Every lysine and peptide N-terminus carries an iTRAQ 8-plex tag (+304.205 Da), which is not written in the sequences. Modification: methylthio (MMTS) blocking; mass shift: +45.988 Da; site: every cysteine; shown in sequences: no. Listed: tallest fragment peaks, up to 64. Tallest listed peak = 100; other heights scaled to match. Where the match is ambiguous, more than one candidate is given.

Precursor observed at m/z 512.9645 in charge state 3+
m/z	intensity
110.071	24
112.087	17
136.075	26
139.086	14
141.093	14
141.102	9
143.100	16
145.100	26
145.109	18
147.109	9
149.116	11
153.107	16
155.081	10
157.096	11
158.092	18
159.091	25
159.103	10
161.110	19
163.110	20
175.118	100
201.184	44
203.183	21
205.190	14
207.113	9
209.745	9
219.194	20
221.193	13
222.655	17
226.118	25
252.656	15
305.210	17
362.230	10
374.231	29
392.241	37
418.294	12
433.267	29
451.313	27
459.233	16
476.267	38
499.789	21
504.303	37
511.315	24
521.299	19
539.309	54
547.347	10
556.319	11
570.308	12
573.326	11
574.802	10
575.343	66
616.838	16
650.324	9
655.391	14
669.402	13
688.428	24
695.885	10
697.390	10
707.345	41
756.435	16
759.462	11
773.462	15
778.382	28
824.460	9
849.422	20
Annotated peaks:
- y1, 175.118
- y3^2, 222.655
- y6, 773.462
- y8^2, 499.789
- y9^2, 573.326
- b1, 392.241
- b2, 539.309
- y1-NH3, 158.092
- y4-NH3, 556.319
- y5-NH3, 655.391
- y6-NH3, 756.435
- b2-H2O, 521.299
- a2, 511.315
- imm. R-NH3, 112.087
- tag ion, 305.210
First choice: SFPQTVELRR [confident]
Chemical formula: C61[13C]7H113N20[15N]O19; Precursor error: -0.7 ppm; Explained intensity: 30%; Backbone bonds with an ion: 5 of 9; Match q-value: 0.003; Cleavage: one end was not made by the enzyme; Order not shown by the fragments: P3-Q4, T5-E7, L8-R9

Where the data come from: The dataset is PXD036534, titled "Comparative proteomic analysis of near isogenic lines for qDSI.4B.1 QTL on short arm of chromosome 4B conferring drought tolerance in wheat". The sample material stems from Triticum aestivum. Sample conditions: strain: near-isogenic line pair qDSI.4B.1-8; material: flag leaf; time: 7 days after anthesis; fraction: 8. The proteins had been digested by trypsin. The peptides were measured on Q Exactive HF.